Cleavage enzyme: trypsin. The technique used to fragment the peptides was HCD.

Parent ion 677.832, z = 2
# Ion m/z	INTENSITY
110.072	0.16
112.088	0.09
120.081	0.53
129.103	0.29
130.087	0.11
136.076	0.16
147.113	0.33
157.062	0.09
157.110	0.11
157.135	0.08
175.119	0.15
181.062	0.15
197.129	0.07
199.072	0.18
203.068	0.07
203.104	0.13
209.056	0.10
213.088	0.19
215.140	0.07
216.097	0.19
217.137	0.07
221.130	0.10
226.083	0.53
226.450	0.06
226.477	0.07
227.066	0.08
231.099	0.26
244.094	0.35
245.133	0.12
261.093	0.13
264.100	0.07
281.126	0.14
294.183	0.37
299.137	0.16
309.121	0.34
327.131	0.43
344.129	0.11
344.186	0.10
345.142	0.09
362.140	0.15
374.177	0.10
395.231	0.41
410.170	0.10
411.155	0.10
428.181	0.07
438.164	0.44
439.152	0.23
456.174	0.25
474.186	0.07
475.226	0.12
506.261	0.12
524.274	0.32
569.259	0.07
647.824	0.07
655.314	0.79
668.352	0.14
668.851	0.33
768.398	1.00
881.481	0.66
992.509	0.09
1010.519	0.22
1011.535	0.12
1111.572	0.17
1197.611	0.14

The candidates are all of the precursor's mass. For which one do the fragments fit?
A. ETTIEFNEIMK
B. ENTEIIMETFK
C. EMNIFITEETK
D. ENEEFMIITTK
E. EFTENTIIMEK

It is B, ENTEIIMETFK. Number of matched b and y ions: 2 for A, 12 for B, 2 for C, 3 for D and 1 for E.

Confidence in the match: 0.99
Fragment matches:
ion	m/z
y6	768.398
y5	655.314
y7	881.481
F immonium	120.081
b2-H2O	226.083
b3-H2O	327.131
y3	395.231
y2	294.183
b2	244.094
y1	147.113
y4	524.274
y1-H2O	129.103
int(TE)	231.099
b4-H2O	456.174
y8	1010.519
a2	216.097
int(TE-H2O)	213.088
y9	1111.572
int(MET)	362.140
int(ME)	261.093
int(TE-CO)	203.104
y4-H2O	506.261
int(IM)	245.133
int(IMET)	475.226
y1-NH3	130.087
int(MET-H2O)	344.129
int(IME)	374.177
y8-H2O	992.509
b3	345.142
b2-NH3	227.066
int(IM-CO)	217.137
b5-H2O	569.259
b4	474.186